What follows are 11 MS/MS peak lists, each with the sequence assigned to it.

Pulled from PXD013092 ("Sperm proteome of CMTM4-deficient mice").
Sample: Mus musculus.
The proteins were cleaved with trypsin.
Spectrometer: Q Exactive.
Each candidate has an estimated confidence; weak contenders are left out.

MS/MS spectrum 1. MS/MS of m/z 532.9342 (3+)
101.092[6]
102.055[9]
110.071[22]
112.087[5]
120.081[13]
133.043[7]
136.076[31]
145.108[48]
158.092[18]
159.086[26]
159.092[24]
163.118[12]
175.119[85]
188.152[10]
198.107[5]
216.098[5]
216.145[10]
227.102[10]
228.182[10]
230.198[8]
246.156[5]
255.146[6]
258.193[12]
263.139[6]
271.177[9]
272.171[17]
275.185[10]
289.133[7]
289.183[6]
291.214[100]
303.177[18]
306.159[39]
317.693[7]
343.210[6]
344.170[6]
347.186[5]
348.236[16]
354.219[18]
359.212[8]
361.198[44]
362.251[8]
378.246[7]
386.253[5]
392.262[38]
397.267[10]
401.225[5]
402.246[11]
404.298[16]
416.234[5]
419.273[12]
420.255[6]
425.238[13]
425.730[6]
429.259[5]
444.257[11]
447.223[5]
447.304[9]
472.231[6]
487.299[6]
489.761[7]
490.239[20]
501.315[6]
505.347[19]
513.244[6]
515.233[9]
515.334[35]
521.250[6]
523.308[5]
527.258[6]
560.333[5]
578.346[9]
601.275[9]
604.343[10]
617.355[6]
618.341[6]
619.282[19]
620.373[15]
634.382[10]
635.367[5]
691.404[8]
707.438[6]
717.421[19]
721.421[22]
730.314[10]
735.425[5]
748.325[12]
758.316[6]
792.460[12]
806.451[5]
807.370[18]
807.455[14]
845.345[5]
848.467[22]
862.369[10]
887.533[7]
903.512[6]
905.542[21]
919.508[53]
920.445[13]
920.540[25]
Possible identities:
1) [+144.1021]-RLYGTNEEEWR - near certain
Calculated mass: 1595.7814 Da
Intensity explained: 33%
Fragment matches: 102.055 = imm. E | 112.087 = imm. R-NH3 | 136.076 = imm. Y | 145.108 = whole tag | 158.092 = y1-NH3 | 159.092 = imm. W | 175.119 = y1 | 289.183 = b3++ | 317.693 = b4++ | 344.170 = y2-NH3 | 359.212 = b5-H2O++ | 361.198 = y2 | 397.267 = b2-NH3 | 416.234 = b6-H2O++ | 425.238 = b6++ | 472.231 = y3-H2O | 489.761 = b7++ | 490.239 = y3 | 527.258 = parent-NH3+++ | 560.333 = b3-NH3 | 601.275 = y4-H2O | 617.355 = b4-NH3 | 619.282 = y4 | 634.382 = b4 | 717.421 = b5-H2O | 730.314 = y5-H2O | 735.425 = b5 | 748.325 = y5 | 845.345 = y6-NH3 | 862.369 = y6

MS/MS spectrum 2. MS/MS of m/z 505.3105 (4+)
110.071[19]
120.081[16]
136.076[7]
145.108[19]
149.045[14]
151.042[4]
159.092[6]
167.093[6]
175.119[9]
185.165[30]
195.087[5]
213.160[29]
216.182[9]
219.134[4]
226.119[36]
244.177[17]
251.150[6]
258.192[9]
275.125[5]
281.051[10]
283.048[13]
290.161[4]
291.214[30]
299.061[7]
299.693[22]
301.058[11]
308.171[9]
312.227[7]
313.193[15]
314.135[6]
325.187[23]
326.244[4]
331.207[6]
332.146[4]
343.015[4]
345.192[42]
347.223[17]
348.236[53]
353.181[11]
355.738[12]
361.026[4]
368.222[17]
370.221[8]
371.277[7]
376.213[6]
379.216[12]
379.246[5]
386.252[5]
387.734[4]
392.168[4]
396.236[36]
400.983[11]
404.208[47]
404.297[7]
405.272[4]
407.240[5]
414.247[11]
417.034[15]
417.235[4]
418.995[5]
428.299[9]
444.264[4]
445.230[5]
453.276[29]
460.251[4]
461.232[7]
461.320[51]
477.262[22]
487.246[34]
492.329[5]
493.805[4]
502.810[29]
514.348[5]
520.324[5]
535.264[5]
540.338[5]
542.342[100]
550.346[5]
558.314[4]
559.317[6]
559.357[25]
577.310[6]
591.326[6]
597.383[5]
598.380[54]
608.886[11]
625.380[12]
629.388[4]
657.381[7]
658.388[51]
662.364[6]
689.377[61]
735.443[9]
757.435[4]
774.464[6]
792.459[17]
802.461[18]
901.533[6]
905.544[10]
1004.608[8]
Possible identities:
1) [+144.1021]-LLGNM[+15.9949]IVIVLGHHLGK[+144.1021] - near certain
Calculated mass: 2017.2114 Da
Intensity explained: 53%
Fragment matches: 110.071 = imm. H | 145.108 = whole tag | 167.093 = internal GH-CO | 185.165 = internal IV-CO | 195.087 = internal GH | 213.160 = internal IV | 251.150 = internal HL | 258.192 = b1 | 275.125 = internal HH | 291.214 = y1 | 299.693 = y4++ | 308.171 = internal LGH | 312.227 = internal VIV | 326.244 = internal IVI | 331.207 = y2-NH3 | 332.146 = internal GHH | 348.236 = y2 | 368.222 = y5++ | 371.277 = b2 | 407.240 = internal VLGH | 428.299 = b3 | 445.230 = internal LGHH | 453.276 = y7++ | 461.320 = y3 | 502.810 = y8++ | 514.348 = a4 | 542.342 = b4 | 559.357 = y9++ | 598.380 = y4 | 608.886 = y10++ | 625.380 = b5-CH4SO | 689.377 = b5 | 735.443 = y5 | 774.464 = a6 | 792.459 = y6 | 802.461 = b6 | 901.533 = b7 | 905.544 = y7 | 1004.608 = y8

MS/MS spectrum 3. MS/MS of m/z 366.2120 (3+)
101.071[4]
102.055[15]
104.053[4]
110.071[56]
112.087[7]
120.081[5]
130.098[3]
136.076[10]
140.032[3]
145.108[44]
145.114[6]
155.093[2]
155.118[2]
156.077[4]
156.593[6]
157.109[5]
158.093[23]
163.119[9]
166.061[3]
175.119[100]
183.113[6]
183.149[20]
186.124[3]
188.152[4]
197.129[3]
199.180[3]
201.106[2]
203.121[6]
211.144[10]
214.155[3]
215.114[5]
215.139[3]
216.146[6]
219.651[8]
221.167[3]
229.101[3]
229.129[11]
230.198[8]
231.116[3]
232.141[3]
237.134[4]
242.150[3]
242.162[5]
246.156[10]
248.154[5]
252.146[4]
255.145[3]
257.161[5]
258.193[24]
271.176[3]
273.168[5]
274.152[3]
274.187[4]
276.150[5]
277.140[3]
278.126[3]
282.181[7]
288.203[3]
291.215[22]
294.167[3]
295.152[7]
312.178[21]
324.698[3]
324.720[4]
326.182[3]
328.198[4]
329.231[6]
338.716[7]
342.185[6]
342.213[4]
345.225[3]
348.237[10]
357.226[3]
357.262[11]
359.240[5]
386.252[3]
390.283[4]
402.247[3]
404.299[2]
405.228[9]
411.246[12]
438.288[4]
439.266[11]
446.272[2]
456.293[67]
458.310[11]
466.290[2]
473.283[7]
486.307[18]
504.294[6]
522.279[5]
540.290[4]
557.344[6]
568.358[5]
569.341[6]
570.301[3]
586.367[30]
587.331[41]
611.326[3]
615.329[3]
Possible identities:
1) [+144.1021]-LVEAEVHR - near certain
Calculated mass: 1095.6158 Da
Intensity explained: 43%
Fragment matches: 102.055 = imm. E | 110.071 = imm. H | 112.087 = imm. R-NH3 | 145.108 = whole tag | 156.593 = y2++ | 157.109 = y1-H2O | 158.093 = y1-NH3 | 175.119 = y1 | 230.198 = a1 | 258.193 = b1 | 294.167 = y2-H2O | 295.152 = y2-NH3 | 312.178 = y2 | 357.262 = b2 | 411.246 = y3 | 458.310 = a3 | 486.307 = b3 | 522.279 = y4-H2O | 540.290 = y4 | 557.344 = b4 | 611.326 = y5

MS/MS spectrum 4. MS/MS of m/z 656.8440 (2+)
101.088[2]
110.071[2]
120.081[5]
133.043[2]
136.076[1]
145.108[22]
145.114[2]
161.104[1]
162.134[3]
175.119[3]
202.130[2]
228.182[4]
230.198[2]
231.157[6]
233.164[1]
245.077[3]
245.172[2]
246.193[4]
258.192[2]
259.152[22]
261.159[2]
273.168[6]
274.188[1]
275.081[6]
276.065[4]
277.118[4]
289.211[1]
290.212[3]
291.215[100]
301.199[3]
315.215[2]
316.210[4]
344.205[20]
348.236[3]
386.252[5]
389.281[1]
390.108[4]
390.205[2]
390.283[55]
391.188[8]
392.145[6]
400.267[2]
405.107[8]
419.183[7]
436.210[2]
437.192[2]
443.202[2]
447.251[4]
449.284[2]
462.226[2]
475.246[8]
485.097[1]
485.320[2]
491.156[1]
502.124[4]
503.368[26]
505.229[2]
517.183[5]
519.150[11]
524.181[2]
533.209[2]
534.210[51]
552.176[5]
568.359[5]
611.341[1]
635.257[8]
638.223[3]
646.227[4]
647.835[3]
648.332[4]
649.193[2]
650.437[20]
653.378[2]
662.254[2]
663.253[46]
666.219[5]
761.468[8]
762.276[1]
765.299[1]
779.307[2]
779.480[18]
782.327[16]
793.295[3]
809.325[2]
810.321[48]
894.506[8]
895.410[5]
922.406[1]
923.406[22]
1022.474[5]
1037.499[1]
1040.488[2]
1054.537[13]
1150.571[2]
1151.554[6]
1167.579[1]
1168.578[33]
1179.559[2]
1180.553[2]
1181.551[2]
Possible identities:
1) [+144.1021]-NC[+57.0215]DEFLVK[+144.1021] - near certain
Calculated mass: 1311.6737 Da
Intensity explained: 73%
Fragment matches: 120.081 = imm. F | 133.043 = imm. C(cam) | 145.108 = whole tag | 231.157 = a1 | 233.164 = internal FL-CO | 245.077 = internal DE | 259.152 = b1 | 261.159 = internal FL | 274.188 = y1-NH3 | 276.065 = internal C[+57.0215]D | 277.118 = internal EF | 291.215 = y1 | 390.205 = internal EFL | 390.283 = y2 | 391.188 = a2 | 392.145 = internal DEF | 405.107 = internal C[+57.0215]DE | 419.183 = b2 | 503.368 = y3 | 505.229 = internal DEFL | 517.183 = b3-NH3 | 534.210 = b3 | 552.176 = internal C[+57.0215]DEF | 635.257 = a4 | 646.227 = b4-NH3 | 647.835 = parent-H2O++ | 648.332 = parent-NH3++ | 650.437 = y4 | 663.253 = b4 | 761.468 = y5-H2O | 779.480 = y5 | 782.327 = a5 | 793.295 = b5-NH3 | 810.321 = b5 | 894.506 = y6 | 895.410 = a6 | 923.406 = b6 | 1022.474 = b7 | 1054.537 = y7

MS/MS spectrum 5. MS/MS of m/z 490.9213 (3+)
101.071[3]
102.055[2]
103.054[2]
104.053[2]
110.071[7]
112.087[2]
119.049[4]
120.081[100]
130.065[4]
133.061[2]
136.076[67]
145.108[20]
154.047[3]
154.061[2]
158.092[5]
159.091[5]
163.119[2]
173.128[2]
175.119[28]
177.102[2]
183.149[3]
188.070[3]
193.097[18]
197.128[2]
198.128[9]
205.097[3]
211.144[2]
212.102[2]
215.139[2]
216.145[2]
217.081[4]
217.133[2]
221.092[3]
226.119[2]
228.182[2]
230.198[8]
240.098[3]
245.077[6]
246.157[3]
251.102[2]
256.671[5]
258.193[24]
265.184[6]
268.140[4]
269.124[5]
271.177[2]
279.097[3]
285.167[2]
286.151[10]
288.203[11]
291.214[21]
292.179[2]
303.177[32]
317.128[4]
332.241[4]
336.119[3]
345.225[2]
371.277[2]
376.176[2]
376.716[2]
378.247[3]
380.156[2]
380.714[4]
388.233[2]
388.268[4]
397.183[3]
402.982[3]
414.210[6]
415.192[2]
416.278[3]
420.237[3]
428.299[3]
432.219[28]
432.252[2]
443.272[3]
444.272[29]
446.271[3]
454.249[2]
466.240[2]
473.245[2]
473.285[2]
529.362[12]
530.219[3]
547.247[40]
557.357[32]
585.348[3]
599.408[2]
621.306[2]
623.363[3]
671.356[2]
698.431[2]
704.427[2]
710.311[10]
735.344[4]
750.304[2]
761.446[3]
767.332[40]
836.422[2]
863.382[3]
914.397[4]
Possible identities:
1) [+144.1021]-LWLFGYDEQR - near certain
Calculated mass: 1469.7425 Da
Intensity explained: 74%
Fragment matches: 101.071 = imm. Q | 102.055 = imm. E | 112.087 = imm. R-NH3 | 120.081 = imm. F | 136.076 = imm. Y | 145.108 = whole tag | 158.092 = y1-NH3 | 159.091 = imm. W | 175.119 = y1 | 177.102 = internal FG-CO | 193.097 = internal GY-CO | 205.097 = internal FG | 217.081 = internal DE-CO | 221.092 = internal GY | 230.198 = a1 | 245.077 = internal DE | 251.102 = internal YD-CO | 258.193 = b1 | 279.097 = internal YD | 285.167 = y2-H2O | 286.151 = y2-NH3 | 303.177 = y2 | 336.119 = internal GYD | 414.210 = y3-H2O | 415.192 = y3-NH3 | 416.278 = a2 | 432.219 = y3 | 444.272 = b2 | 529.362 = a3 | 530.219 = y4-NH3 | 547.247 = y4 | 557.357 = b3 | 704.427 = b4 | 710.311 = y5 | 750.304 = y6-NH3 | 761.446 = b5 | 767.332 = y6 | 914.397 = y7

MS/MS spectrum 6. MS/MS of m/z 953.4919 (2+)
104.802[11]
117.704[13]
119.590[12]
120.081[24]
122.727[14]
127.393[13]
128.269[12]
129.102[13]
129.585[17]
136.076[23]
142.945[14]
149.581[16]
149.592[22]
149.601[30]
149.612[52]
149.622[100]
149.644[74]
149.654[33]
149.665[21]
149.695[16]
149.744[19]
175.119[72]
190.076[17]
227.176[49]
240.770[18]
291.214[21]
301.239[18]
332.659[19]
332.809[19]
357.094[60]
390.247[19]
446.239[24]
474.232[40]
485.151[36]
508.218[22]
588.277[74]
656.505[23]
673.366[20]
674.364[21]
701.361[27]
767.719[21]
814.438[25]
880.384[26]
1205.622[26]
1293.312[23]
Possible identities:
1) [+144.1021]-AEENLLLVLGSDMSDR - very likely
Calculated mass: 1904.9635 Da
Intensity explained: 28%
Fragment matches: 175.119 = y1 | 446.239 = a3 | 474.232 = b3 | 508.218 = y4 | 588.277 = b4 | 673.366 = a5 | 701.361 = b5 | 814.438 = b6 | 880.384 = y8 | 1205.622 = y11

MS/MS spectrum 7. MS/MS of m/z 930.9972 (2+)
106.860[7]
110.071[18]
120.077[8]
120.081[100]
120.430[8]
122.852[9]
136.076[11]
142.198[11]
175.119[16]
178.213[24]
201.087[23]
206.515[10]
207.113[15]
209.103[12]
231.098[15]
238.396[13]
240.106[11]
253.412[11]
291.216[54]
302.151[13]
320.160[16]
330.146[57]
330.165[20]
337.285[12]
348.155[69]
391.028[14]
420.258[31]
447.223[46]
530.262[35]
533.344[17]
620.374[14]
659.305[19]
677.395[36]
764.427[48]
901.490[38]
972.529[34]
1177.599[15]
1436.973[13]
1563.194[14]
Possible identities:
1) [+42.0106]-ASFVTEVLAHSGSLEK[+144.1021] - near certain
Calculated mass: 1859.9751 Da
Intensity explained: 75%
Fragment matches: 110.071 = imm. H | 120.081 = imm. F | 201.087 = b2 | 209.103 = internal AH | 231.098 = internal TE | 291.216 = y1 | 320.160 = a3 | 330.146 = b3-H2O | 330.165 = internal VTE | 348.155 = b3 | 420.258 = y2 | 447.223 = b4 | 530.262 = b5-H2O | 533.344 = y3 | 620.374 = y4 | 659.305 = b6-H2O | 677.395 = y5 | 764.427 = y6 | 901.490 = y7 | 972.529 = y8

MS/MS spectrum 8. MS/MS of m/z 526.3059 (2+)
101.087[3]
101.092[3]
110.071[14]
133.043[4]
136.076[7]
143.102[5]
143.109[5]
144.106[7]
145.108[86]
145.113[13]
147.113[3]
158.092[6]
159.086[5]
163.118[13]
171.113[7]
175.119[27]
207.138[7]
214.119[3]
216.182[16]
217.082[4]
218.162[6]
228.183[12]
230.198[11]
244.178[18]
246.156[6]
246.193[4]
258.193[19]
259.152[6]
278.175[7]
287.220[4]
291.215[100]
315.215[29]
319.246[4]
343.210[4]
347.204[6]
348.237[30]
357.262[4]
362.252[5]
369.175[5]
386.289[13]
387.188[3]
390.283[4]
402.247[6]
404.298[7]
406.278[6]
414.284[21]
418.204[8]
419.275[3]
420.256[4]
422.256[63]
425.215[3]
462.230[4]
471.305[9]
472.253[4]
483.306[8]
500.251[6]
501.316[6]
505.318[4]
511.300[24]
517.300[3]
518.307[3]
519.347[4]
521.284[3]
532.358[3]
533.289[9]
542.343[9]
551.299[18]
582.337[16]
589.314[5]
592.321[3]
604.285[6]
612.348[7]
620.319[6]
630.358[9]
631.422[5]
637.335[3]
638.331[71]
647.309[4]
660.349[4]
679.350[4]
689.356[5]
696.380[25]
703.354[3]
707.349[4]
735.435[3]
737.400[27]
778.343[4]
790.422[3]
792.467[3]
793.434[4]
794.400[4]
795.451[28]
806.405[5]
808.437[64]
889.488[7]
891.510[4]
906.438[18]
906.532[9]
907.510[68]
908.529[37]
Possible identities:
1) [+144.1021]-VAVSEMK[+144.1021] - near certain
Calculated mass: 1050.5987 Da
Intensity explained: 47%
Fragment matches: 145.108 = whole tag | 216.182 = a1 | 244.178 = b1 | 287.220 = a2 | 291.215 = y1 | 315.215 = b2 | 386.289 = a3 | 387.188 = internal AVSE | 414.284 = b3 | 422.256 = y2 | 483.306 = b4-H2O | 501.316 = b4 | 517.300 = parent-H2O++ | 533.289 = y3-H2O | 551.299 = y3 | 612.348 = b5-H2O | 620.319 = y4-H2O | 630.358 = b5 | 638.331 = y4 | 737.400 = y5 | 790.422 = y6-H2O | 808.437 = y6

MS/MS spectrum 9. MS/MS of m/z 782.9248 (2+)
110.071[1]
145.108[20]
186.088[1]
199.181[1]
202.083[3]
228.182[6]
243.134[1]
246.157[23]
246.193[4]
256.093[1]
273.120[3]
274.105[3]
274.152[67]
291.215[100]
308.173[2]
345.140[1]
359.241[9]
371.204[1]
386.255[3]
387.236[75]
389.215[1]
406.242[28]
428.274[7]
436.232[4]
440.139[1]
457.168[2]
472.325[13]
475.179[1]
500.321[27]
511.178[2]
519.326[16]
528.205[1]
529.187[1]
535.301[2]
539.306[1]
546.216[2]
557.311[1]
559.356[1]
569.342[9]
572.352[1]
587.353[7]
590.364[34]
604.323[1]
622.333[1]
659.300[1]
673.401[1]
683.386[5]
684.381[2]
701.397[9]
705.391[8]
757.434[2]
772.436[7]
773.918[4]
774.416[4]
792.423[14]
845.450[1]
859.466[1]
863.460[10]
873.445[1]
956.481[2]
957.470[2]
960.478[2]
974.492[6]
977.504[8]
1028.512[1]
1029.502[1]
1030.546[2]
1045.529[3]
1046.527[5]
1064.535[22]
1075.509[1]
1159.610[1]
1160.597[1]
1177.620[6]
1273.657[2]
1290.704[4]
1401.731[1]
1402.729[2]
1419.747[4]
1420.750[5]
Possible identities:
1) [+144.1021]-YQVSWSLEHK[+144.1021] - very likely
Calculated mass: 1563.8289 Da
Intensity explained: 24%
Fragment matches: 110.071 = imm. H | 145.108 = whole tag | 291.215 = y1 | 308.173 = b1 | 428.274 = y2 | 436.232 = b2 | 535.301 = b3 | 539.306 = y3-H2O | 604.323 = b4-H2O | 622.333 = b4 | 757.434 = y5 | 773.918 = parent-H2O++ | 774.416 = parent-NH3++ | 1030.546 = y7

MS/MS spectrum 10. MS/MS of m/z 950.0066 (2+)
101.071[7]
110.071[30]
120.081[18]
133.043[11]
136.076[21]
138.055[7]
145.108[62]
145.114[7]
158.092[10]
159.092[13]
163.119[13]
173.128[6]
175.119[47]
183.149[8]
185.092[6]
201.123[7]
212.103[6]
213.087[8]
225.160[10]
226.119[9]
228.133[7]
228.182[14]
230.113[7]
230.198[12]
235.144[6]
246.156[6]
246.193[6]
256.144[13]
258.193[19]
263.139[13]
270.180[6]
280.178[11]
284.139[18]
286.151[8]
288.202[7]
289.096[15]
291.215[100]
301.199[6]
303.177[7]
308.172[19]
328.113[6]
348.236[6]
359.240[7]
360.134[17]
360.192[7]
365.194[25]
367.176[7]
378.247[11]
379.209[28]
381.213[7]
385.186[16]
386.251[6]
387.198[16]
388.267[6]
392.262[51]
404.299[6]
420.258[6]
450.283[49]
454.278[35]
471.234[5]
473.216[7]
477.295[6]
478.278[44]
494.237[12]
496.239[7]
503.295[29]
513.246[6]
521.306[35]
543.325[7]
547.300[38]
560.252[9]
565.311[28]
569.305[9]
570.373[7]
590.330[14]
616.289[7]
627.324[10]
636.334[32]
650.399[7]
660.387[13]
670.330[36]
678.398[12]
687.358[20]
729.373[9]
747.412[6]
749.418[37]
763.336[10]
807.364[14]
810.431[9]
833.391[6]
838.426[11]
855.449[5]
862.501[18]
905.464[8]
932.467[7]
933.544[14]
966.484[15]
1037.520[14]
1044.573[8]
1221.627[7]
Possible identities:
1) [+144.1021]-YGISLC[+57.0215]QAILDETK[+144.1021] - near certain
Calculated mass: 1898.0063 Da
Intensity explained: 51%
Fragment matches: 101.071 = imm. Q | 133.043 = imm. C(cam) | 136.076 = imm. Y | 145.108 = whole tag | 173.128 = internal IS-CO | 201.123 = internal IS | 280.178 = a1 | 289.096 = internal C[+57.0215]Q | 291.215 = y1 | 308.172 = b1 | 360.134 = internal C[+57.0215]QA | 365.194 = b2 | 392.262 = y2 | 450.283 = a3 | 473.216 = internal LC[+57.0215]QA | 478.278 = b3 | 503.295 = y3-H2O | 521.306 = y3 | 547.300 = b4-H2O | 565.311 = b4 | 636.334 = y4 | 650.399 = a5 | 660.387 = b5-H2O | 678.398 = b5 | 749.418 = y5 | 810.431 = a6 | 838.426 = b6 | 862.501 = y6 | 933.544 = y7 | 966.484 = b7 | 1037.520 = b8 | 1044.573 = y8-NH3 | 1221.627 = y9

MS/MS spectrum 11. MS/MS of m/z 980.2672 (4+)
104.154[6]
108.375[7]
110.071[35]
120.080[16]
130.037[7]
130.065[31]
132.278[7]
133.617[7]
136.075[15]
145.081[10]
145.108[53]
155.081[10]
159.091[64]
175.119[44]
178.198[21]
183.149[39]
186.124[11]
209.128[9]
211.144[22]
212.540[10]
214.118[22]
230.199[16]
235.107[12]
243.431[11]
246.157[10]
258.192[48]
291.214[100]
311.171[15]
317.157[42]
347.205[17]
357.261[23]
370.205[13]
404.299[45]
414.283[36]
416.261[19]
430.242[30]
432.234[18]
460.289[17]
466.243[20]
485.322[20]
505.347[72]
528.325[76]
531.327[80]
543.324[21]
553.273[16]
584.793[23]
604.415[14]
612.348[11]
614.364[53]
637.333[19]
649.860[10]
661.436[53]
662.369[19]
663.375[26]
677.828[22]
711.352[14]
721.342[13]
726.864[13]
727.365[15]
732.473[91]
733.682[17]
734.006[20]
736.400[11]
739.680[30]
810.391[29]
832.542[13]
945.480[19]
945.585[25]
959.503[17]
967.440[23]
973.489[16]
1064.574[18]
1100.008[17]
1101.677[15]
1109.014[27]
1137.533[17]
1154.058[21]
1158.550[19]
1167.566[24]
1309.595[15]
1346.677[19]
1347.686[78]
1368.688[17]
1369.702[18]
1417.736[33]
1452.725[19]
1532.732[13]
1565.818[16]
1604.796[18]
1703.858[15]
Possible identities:
1) [+144.1021]-LGVNPTSC[+57.0215]HGWVLGEHGDSSVPIWSGVNVAGVTLK[+144.1021] - very likely
Calculated mass: 3917.0138 Da
Intensity explained: 39%
Fragment matches: 110.071 = imm. H | 145.108 = whole tag | 159.091 = imm. W | 230.199 = a1 | 258.192 = b1 | 291.214 = y1 | 311.171 = internal VNP | 404.299 = y2 | 414.283 = b3 | 505.347 = y3 | 528.325 = b4 | 604.415 = y4 | 661.436 = y5 | 726.864 = b12++ | 727.365 = b12++ 13C | 732.473 = y6 | 945.585 = y8 | 973.489 = b8 | 1101.677 = y10 | 1109.014 = b20-H2O++ | 1158.550 = b21-H2O++ | 1167.566 = b10 | 1452.725 = b12